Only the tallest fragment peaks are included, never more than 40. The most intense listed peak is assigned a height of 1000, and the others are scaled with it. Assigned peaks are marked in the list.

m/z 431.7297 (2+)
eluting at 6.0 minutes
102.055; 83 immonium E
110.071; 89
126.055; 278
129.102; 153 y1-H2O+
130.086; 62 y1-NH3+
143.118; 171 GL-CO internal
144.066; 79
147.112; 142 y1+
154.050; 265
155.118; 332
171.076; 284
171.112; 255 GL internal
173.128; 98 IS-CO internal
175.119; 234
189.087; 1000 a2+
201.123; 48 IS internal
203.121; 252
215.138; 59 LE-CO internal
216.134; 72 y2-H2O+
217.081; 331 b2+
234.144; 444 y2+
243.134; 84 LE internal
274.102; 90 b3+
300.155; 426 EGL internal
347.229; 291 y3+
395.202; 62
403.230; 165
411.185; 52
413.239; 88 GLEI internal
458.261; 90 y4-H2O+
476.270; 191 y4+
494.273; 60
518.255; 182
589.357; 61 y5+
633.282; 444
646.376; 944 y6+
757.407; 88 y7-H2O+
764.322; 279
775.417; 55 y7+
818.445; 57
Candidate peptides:
1) SEGLEISK (prob. 99%)
Modified residues: none
Molecular formula: C36H63N9O15
Error: +0.6 ppm
Stretches of unproven order: none

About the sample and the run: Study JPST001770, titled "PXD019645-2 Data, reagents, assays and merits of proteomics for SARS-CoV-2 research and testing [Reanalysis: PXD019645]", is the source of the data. The protease used was trypsin. Run on Orbitrap Fusion Lumos.